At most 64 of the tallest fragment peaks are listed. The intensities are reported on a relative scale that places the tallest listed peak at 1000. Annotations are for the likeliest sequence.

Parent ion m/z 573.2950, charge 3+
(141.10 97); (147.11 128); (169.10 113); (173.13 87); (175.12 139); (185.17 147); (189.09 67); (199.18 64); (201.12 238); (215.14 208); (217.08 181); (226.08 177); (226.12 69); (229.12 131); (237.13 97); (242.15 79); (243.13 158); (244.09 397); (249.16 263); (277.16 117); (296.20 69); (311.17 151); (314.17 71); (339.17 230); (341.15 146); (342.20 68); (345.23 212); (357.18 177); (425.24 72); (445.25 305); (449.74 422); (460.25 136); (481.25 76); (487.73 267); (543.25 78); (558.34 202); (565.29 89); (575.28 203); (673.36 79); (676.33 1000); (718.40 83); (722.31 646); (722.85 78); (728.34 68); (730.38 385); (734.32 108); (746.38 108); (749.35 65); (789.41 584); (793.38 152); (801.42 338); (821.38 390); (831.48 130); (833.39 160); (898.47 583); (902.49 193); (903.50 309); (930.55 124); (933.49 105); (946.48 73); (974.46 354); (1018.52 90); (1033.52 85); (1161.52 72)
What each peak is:
175.12	y1+
445.25	y5+
558.34	y6+
673.36	y7+
730.38	y8+
801.42	y9+
898.47	y10+
449.74	y10++
237.13	b2+
226.12	internal-PAG
244.09	internal-AGD
341.15	internal-PAGD
357.18	internal-AGDI
What it could be:
1. HVGPNTDVPAGDIGVGGR: 90%
Modified residues: none
Calculated mass: 1716.8543 Da
Observed mass: 1716.863 Da

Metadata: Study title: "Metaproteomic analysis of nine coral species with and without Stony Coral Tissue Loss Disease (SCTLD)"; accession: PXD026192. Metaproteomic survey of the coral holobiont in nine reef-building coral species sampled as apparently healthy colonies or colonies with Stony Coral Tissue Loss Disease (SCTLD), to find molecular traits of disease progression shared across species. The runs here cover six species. Conditions of this sample: organism: Diploria labyrinthiformis; material: coral nubbin (tissue with skeleton). The enzyme used for digestion was trypsin. Acquisition instrument: Orbitrap Fusion Lumos.